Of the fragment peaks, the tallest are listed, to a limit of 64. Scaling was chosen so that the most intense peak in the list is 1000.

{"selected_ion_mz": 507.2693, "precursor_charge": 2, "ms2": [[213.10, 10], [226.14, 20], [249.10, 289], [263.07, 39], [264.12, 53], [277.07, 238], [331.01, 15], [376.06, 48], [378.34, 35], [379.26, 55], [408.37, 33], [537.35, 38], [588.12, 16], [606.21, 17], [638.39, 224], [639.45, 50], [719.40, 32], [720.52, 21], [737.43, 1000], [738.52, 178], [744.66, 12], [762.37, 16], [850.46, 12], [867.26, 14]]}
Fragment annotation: 408.37 -> y3 | 537.35 -> y4 | 638.39 -> y5 | 737.43 -> y6 | 277.07 -> b2 | 376.06 -> b3 | 606.21 -> b5 | 719.40 -> y6-H2O | 249.10 -> a2 | 639.45 -> y5 isotope | 738.52 -> y6 isotope
First choice: YIVTEFNK, near certain, 99%
Elemental formula: C48H72N10O14
Precursor error: +1.1 ppm
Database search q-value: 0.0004
Observed mass: 1012.524 Da

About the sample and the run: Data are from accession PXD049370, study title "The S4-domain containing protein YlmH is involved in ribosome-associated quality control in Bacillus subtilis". Sampled organism(s): Bacillus subtilis subsp. subtilis str. 168. Experimental condition: strain: 168; material: cells; medium: LB; extract: anti-FLAG affinity pull-down, in-gel tryptic digest. Cleaved with trypsin. The mass spectrometer was Q Exactive Plus. Fragment m/z values are accurate only to about 0.5.